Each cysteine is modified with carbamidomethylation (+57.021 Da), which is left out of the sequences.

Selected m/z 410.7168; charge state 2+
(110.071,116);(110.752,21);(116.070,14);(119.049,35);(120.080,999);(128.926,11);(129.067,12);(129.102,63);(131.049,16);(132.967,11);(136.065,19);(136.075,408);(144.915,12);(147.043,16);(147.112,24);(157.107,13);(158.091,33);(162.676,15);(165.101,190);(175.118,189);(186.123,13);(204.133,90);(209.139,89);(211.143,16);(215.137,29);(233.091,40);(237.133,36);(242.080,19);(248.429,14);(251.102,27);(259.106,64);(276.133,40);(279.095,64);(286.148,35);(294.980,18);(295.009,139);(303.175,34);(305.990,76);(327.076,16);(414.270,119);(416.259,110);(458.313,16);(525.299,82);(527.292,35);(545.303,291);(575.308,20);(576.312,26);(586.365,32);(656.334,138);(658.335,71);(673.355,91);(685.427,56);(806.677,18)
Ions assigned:
| m/z | ion |
|---|---|
| 175.12 | y1 |
| 303.18 | y2 |
| 416.26 | y3 |
| 545.30 | y4 |
| 673.36 | y5 |
| 276.13 | b2 |
| 157.11 | y1-H2O |
| 158.09 | y1-NH3 |
| 286.15 | y2-NH3 |
| 527.29 | y4-H2O |
| 656.33 | y5-NH3 |
| 259.11 | b2-NH3 |
| 120.08 | Imm-F |
Top hit: FQELQR
How sure: firm
Modified residues: none
Molecular formula: C36H57N11O11
Calculated monoisotopic mass: 819.4239 Da
Error: -5.9 ppm
Bonds covered: 5 of 5
Precursor neutral mass: 819.419 Da
Stretches of unproven order: none

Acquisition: Organism: Homo sapiens. The digest was prepared with trypsin. Fragmentation type: HCD.